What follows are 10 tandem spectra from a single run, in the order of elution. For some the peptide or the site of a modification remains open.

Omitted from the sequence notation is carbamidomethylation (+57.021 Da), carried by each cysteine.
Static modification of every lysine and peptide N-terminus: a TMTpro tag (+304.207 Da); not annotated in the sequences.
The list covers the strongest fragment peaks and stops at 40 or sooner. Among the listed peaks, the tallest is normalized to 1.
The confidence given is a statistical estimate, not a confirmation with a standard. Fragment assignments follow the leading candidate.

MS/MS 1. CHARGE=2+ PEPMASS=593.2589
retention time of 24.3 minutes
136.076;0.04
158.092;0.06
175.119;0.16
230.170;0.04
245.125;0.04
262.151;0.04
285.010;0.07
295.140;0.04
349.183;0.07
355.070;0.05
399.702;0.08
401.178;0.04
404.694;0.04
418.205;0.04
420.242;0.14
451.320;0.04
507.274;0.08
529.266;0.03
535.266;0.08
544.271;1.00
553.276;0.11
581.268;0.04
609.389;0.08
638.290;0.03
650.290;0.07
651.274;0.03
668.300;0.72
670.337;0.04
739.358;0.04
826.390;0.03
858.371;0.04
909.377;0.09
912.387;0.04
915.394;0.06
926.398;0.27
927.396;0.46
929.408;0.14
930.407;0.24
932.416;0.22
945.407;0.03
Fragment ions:
m/z 136.076: Y immonium
m/z 158.092: y1-NH3
m/z 175.119: y1
m/z 245.125: y2-NH3
m/z 262.151: y2
m/z 349.183: y3
m/z 418.205: y4-H3PO4
m/z 420.242: b1
m/z 507.274: b2
m/z 544.271: precursor-H3PO4^2
m/z 581.268: y5-H3PO4
m/z 668.300: y6-H3PO4
m/z 670.337: b3
m/z 739.358: b4-H3PO4
m/z 826.390: b5-H3PO4
What it could be: {"DSYS(ph)SSR": "98%"}
Backbone bonds with an ion: 6 of 6 | Observed mass: 1184.503 Da | Order taken from the database: none

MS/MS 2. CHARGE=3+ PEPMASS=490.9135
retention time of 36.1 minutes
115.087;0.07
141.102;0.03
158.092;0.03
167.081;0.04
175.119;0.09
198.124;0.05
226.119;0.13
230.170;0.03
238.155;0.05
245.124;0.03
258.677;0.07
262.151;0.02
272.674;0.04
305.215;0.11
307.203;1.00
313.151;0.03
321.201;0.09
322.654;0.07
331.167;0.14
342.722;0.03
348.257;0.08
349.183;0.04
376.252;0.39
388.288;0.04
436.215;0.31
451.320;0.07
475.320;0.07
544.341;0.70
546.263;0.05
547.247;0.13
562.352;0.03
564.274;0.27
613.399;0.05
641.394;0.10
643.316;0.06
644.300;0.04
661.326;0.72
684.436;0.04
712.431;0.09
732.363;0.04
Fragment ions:
m/z 158.092: y1-NH3
m/z 175.119: y1
m/z 198.124: internal PQ-CO
m/z 226.119: internal PQ
m/z 245.124: y2-NH3
m/z 262.151: y2
m/z 305.215: intact tag
m/z 313.151: internal PQS
m/z 322.654: y6-NH3^2
m/z 331.167: y6^2
m/z 348.257: a1
m/z 349.183: y3
m/z 376.252: b1
m/z 436.215: y4
m/z 475.320: b2
m/z 544.341: b3-H3PO4
m/z 546.263: y5-H2O
m/z 547.247: y5-NH3
m/z 564.274: y5
m/z 641.394: b4-H3PO4
m/z 643.316: y6-H2O
m/z 644.300: y6-NH3
m/z 661.326: y6
m/z 712.431: b5-H3PO4
m/z 732.363: y7
What it could be: {"AVS(ph)PAPQSSSR": "99%"}
Backbone bonds with an ion: 9 of 10 | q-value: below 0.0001 | Source protein: Ubiquitin carboxyl-terminal hydrolase 36 (USP36, Q9P275) | Taxon: Homo sapiens | Observed mass: 1469.719 Da | Order taken from the database: S3-P4

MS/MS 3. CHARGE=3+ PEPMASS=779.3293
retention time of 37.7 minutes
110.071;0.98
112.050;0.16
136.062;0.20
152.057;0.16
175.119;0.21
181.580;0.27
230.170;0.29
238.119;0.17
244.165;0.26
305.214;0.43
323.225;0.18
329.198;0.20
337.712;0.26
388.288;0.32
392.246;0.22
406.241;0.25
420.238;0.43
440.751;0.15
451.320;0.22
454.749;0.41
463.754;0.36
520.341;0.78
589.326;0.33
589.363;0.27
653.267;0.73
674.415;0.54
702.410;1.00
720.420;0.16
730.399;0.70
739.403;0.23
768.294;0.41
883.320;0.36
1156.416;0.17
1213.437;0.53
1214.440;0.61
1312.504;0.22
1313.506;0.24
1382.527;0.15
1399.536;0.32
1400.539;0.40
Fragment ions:
m/z 110.071: H immonium
m/z 175.119: y1
m/z 305.214: intact tag
m/z 392.246: b1
m/z 420.238: b5-H3PO4^2
m/z 463.754: b6-H3PO4^2
m/z 589.326: b3-H3PO4
m/z 653.267: y6
m/z 702.410: b4-H3PO4
m/z 768.294: y7
m/z 883.320: y8
m/z 1156.416: y11
m/z 1213.437: y12
m/z 1214.440: y12+i
m/z 1312.504: y13
m/z 1313.506: y13+i
m/z 1399.536: y14
m/z 1400.539: y14+i
What it could be: {"SQS(ph)LHSVGGTDDDSSCGSR": "95%"}
Backbone bonds with an ion: 9 of 18 | Source protein: Neuronal tyrosine-phosphorylated phosphoinositide-3-kinase adapter 2 (NYAP2, Q9P242) | Taxon: Homo sapiens | Observed mass: 2334.966 Da | Order taken from the database: Q2-H5, G9-D11, S14-S18

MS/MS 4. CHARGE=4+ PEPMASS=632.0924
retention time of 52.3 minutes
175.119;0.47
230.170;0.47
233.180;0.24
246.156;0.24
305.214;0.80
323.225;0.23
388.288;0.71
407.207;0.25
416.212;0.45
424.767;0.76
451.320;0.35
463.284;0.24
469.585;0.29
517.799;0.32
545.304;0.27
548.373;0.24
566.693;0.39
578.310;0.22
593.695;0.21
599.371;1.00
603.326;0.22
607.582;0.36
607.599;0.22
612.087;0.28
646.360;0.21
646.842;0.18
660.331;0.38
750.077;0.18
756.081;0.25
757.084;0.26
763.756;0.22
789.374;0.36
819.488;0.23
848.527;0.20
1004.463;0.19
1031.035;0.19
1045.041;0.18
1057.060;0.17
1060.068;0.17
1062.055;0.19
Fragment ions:
m/z 175.119: y1
m/z 305.214: intact tag
m/z 424.767: y5^2
m/z 517.799: y7^2
m/z 607.599: precursor-H3PO4^4
m/z 646.842: y9^2
m/z 848.527: y5
What it could be: {"KLTS(ph)DEEGEPSGKR": "50%", "KLT(ph)SDEEGEPSGKR": "35%"}
Same sequence; the site is what is uncertain.
Source protein: RNA polymerase-associated protein LEO1 (LEO1, Q8WVC0) | Taxon: Homo sapiens | Observed mass: 2524.340 Da

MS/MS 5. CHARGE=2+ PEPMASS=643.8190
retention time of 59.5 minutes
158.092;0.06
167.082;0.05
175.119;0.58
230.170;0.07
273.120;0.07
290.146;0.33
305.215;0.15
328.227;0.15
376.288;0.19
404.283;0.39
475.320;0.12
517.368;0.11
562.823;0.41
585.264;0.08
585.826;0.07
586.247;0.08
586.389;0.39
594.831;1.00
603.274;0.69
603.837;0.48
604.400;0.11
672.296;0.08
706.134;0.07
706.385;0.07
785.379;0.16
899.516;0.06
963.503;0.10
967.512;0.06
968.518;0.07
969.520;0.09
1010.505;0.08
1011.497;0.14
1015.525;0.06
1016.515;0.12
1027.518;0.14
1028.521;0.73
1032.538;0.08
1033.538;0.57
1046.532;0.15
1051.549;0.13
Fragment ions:
m/z 158.092: y1-NH3
m/z 175.119: y1
m/z 273.120: y2-NH3
m/z 290.146: y2
m/z 305.215: intact tag
m/z 376.288: a1
m/z 404.283: b1
m/z 517.368: b2
m/z 585.264: y5-H2O
m/z 586.247: y5-NH3
m/z 586.389: b3-H3PO4
m/z 594.831: precursor-H3PO4^2
m/z 603.274: y5
m/z 672.296: y6-H3PO4
m/z 785.379: y7-H3PO4
m/z 899.516: b6-H3PO4
What it could be: {"VIS(ph)PSEDR": "99%"}
Backbone bonds with an ion: 5 of 7 | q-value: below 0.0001 | Source protein: Protein kinase C alpha type (PRKCA, P17252) | Taxon: Homo sapiens | Observed mass: 1285.623 Da | Order taken from the database: P4-E6

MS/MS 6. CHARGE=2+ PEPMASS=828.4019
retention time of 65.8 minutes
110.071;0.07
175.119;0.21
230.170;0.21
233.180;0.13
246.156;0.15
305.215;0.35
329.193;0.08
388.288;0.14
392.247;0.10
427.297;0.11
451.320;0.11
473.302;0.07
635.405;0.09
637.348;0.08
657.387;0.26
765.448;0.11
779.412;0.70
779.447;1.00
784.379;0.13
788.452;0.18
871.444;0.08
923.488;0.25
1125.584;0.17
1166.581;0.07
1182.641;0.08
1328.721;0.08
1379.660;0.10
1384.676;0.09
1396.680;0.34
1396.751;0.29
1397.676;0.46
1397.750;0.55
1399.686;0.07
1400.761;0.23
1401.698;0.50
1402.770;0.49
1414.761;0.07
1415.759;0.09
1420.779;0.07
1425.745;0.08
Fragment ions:
m/z 175.119: y1
m/z 246.156: y2
m/z 305.215: intact tag
m/z 392.247: b1
m/z 637.348: b4
m/z 779.412: precursor-H3PO4^2
m/z 871.444: b6
m/z 1166.581: y12-H3PO4
What it could be: {"SSASFSTTAVS(ph)AR": "40%", "SSASFST(ph)TAVSAR": "25%", "SSASFSTT(ph)AVSAR": "20%", "SSASFS(ph)TTAVSAR": "5%"}
Same sequence; the site is what is uncertain.
Source protein: Syntaxin-binding protein 1 (STXBP1, P61764) | Taxon: Homo sapiens | Observed mass: 1654.789 Da

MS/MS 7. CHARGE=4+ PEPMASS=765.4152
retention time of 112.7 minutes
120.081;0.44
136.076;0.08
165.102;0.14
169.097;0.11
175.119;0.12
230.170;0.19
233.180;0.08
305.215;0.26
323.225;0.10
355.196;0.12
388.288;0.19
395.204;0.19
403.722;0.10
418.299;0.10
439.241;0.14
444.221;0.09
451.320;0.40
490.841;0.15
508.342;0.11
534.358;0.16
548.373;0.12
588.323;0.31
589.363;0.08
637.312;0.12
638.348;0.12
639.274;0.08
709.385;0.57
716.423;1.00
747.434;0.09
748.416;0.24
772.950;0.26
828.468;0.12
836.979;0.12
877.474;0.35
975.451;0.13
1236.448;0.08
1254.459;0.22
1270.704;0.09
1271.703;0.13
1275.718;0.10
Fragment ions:
m/z 120.081: F immonium
m/z 136.076: Y immonium
m/z 305.215: intact tag
m/z 451.320: y1
m/z 490.841: y3^2
m/z 534.358: y4^2
m/z 638.348: b3-H3PO4
m/z 709.385: b4-H3PO4
m/z 772.950: y9^2
m/z 828.468: y10-NH3^2
m/z 836.979: y10^2
m/z 877.474: b6-H3PO4
m/z 975.451: b6
What it could be: {"TYS(ph)APAINAIQGGSFESPKK": "60%", "T(ph)YSAPAINAIQGGSFESPKK": "25%"}
Same sequence; the site is what is uncertain.
Source protein: Oxysterol-binding protein-related protein 3 (OSBPL3, Q9H4L5) | Taxon: Homo sapiens | Observed mass: 3057.632 Da

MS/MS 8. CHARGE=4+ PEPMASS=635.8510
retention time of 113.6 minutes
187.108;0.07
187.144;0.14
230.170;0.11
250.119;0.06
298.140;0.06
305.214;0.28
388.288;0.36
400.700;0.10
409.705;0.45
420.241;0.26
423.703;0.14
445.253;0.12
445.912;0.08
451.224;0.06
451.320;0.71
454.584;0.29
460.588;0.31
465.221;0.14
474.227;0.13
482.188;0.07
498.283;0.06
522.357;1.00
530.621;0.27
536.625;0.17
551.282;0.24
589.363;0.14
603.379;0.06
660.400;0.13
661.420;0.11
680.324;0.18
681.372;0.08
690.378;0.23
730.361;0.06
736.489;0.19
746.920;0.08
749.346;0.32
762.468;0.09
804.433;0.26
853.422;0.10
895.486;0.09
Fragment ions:
m/z 305.214: intact tag
m/z 420.241: b1
m/z 451.320: y1
m/z 498.283: y12^4
m/z 522.357: y2
m/z 551.282: b2
m/z 661.420: internal KLD
m/z 680.324: b3
m/z 690.378: b7-H3PO4^2
m/z 730.361: b7-H2O^2
m/z 736.489: y4
m/z 746.920: b8-H3PO4^2
m/z 749.346: b4-H3PO4
m/z 762.468: internal TKLD
m/z 804.433: b9-H3PO4^2
m/z 853.422: b9^2
What it could be: {"DMES(ph)PTKLDVTLAK": "95%"}
Backbone bonds with an ion: 7 of 13 | Source protein: Microtubule-associated protein 4 (MAP4, P27816) | Taxon: Homo sapiens | Observed mass: 2539.375 Da | Order taken from the database: S4-D9, T11-L12

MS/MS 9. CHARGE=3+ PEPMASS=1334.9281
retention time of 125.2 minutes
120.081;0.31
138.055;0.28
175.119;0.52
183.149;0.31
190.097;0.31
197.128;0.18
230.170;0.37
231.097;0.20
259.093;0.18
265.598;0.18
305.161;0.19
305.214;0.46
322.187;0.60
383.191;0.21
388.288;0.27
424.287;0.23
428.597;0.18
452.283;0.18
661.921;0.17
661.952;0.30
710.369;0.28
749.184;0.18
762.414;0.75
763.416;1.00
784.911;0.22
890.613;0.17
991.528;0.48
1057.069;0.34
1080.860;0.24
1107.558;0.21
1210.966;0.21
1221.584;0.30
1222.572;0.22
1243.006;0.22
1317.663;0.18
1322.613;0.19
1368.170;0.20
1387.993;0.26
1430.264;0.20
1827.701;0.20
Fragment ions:
m/z 120.081: F immonium
m/z 175.119: y1
m/z 305.161: y2-NH3
m/z 305.214: intact tag
m/z 322.187: y2
m/z 383.191: internal PVAD
m/z 424.287: a1
m/z 452.283: b1
m/z 710.369: b3
m/z 762.414: y6
What it could be: {"FEEESKEPVADEEEEDS(ph)DDDVEPITEFR": "35%", "FEEES(ph)KEPVADEEEEDSDDDVEPITEFR": "20%"}
Same sequence; the site is what is uncertain.
Observed mass: 4001.762 Da

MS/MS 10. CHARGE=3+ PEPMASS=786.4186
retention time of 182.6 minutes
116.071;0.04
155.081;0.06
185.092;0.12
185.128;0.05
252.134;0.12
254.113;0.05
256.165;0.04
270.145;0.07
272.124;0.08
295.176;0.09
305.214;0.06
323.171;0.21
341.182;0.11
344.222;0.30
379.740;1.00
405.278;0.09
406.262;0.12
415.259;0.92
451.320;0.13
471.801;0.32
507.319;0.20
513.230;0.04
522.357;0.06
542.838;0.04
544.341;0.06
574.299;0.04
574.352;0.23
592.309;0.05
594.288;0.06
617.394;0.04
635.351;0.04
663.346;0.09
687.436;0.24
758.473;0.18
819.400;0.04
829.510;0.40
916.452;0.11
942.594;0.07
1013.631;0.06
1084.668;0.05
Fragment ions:
m/z 116.071: y1
m/z 185.092: y2-H3PO4
m/z 252.134: internal PGP
m/z 256.165: internal ALA
m/z 270.145: internal APT
m/z 272.124: y3-H3PO4
m/z 305.214: intact tag
m/z 323.171: internal APGP
m/z 341.182: internal APTA
m/z 406.262: b1
m/z 574.352: b3
m/z 687.436: b4
m/z 758.473: b5
m/z 829.510: b6
m/z 942.594: b7
m/z 1013.631: b8
m/z 1084.668: b9
What it could be: {"TPALAALAALGAPGPAPTAASS(ph)P": "75%", "TPALAALAALGAPGPAPTAAS(ph)SP": "15%", "TPALAALAALGAPGPAPT(ph)AASSP": "10%"}
Same sequence; the site is what is uncertain.
Source protein: Zinc finger protein castor homolog 1 (CASZ1, Q86V15) | Taxon: Homo sapiens | Observed mass: 2356.234 Da

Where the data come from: Derived from Homo sapiens. Sample conditions: material: cortical organoids. Cleavage enzyme: trypsin. Measured on Orbitrap Fusion Lumos (HCD).